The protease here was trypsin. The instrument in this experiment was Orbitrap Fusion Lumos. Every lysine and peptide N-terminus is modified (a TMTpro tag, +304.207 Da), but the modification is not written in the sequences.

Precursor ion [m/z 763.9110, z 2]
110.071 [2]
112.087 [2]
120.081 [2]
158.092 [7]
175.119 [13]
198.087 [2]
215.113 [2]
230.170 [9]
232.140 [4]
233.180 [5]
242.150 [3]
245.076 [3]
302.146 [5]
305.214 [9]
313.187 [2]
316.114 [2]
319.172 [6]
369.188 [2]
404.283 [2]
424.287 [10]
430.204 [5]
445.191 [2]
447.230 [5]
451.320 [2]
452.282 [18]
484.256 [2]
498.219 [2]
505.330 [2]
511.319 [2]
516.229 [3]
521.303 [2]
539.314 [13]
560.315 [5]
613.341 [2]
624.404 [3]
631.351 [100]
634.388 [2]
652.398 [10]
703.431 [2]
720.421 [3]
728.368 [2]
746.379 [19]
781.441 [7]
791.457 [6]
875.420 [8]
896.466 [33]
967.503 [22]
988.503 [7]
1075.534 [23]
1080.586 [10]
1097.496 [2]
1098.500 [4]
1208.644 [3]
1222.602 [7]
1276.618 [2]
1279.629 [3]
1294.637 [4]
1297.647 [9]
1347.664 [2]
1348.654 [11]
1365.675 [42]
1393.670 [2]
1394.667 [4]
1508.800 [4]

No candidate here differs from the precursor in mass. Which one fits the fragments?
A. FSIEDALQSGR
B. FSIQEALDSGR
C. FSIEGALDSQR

Candidate A: FSIEDALQSGR.

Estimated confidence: near certain, 99%
Fragment annotation: 175.119 [y1] | 232.140 [y2] | 319.172 [y3] | 447.230 [y4] | 560.315 [y5] | 631.351 [y6] | 746.379 [y7] | 875.420 [y8] | 988.503 [y9] | 1075.534 [y10] | 452.282 [b1] | 539.314 [b2] | 652.398 [b3] | 781.441 [b4] | 896.466 [b5] | 967.503 [b6] | 1080.586 [b7] | 1208.644 [b8] | 158.092 [y1-NH3] | 215.113 [y2-NH3] | 302.146 [y3-NH3] | 430.204 [y4-NH3] | 613.341 [y6-H2O] | 728.368 [y7-H2O] | 521.303 [b2-H2O] | 634.388 [b3-H2O] | 424.287 [a1] | 511.319 [a2] | 624.404 [a3] | 242.150 [internal-LQ] | 245.076 [internal-ED] | 313.187 [internal-ALQ] | 316.114 [internal-EDA] | 445.191 [internal-SIED] | 112.087 [imm(R-NH3)] | 120.081 [imm(F)] | 305.214 [cleaved tag]